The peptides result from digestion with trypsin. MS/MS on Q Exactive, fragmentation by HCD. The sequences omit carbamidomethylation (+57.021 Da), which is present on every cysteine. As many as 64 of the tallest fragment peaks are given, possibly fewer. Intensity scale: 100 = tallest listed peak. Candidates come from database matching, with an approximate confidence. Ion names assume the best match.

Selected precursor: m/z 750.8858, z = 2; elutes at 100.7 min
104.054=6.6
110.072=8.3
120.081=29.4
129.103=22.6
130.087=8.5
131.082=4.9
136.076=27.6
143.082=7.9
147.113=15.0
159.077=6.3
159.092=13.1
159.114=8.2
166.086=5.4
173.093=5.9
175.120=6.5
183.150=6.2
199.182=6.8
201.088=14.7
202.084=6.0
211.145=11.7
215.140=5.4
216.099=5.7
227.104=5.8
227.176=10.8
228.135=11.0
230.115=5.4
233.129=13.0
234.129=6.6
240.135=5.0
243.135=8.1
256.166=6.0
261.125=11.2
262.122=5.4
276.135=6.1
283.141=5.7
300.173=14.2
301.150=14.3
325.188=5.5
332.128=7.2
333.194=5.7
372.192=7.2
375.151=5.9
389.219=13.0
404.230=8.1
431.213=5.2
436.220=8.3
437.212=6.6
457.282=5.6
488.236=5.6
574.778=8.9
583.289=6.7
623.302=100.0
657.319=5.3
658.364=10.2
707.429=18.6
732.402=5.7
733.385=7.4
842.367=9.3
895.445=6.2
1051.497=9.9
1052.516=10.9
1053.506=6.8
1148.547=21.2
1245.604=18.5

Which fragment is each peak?
147.113 is y1 +K, 333.194 is y2 +W, 404.230 is y3 +A, 1051.497 is y9, 1148.547 is y10 +P, 574.778 is y10²⁺, 1245.604 is y11 +P, 623.302 is y11²⁺, 143.082 is b2 +AA, 256.166 is b3 +L, 129.103 is y1-H2O, 130.087 is y1-NH3, 104.054 is imm. M, 159.092 is imm. W

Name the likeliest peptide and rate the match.
AALPPSSMNLDAWK
Probability correct: 99%
Runners-up: none in contention

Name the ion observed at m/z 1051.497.
The ion at m/z 1051.497 is y9, corresponding to the last 9 residues (SSMNLDAWK), charge 1+.

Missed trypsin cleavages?
Zero.

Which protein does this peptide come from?
Elongation factor 1-gamma (NEMVEDRAFT_v1g178546, A7RIW1), residues 267 to 280.

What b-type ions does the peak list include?
b2 and b3.